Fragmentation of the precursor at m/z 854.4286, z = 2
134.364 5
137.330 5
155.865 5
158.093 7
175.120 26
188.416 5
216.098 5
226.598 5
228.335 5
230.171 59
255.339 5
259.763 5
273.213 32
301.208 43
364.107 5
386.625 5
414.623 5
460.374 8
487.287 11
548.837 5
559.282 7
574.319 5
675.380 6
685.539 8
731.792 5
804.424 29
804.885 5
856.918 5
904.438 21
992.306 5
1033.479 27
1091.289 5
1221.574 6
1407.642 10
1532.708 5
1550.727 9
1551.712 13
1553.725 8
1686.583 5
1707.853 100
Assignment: (tmt)-AWSSQDEVSTNVR
Estimated confidence: 99%
Elemental formula: C69[13C]4H115N20[15N]O26
Precursor mass error: -0.0 ppm
Explained intensity: 74%
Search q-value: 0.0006
Peak assignments: 158.093 [y1-NH3] | 175.120 [y1] | 216.098 [internal SQ] | 230.171 [cleaved tag] | 273.213 [a1] | 301.208 [b1] | 487.287 [b2] | 559.282 [y5-NH3] | 574.319 [b3] | 675.380 [y6] | 804.424 [y7] | 904.438 [b6] | 1033.479 [b7] | 1221.574 [y11] | 1407.642 [y12] | 1707.853 [parent]

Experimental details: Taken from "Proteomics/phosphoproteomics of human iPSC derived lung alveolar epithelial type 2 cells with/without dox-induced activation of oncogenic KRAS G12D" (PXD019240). The sample material stems from Homo sapiens. Sample conditions: strain: iPSC line with NKX2-1 GFP and SFTPC tdTomato reporters; material: iPSC-derived alveolar epithelial type 2 cells; genotype: doxycycline-inducible KRAS G12D in AAVS1; extract: whole proteome; tmt mix: doxycycline vs vehicle. Proteolysis: trypsin. Source instrument: Q Exactive HF-X. Fragment peaks have been charge-reduced to 1+ wherever their charge could be determined.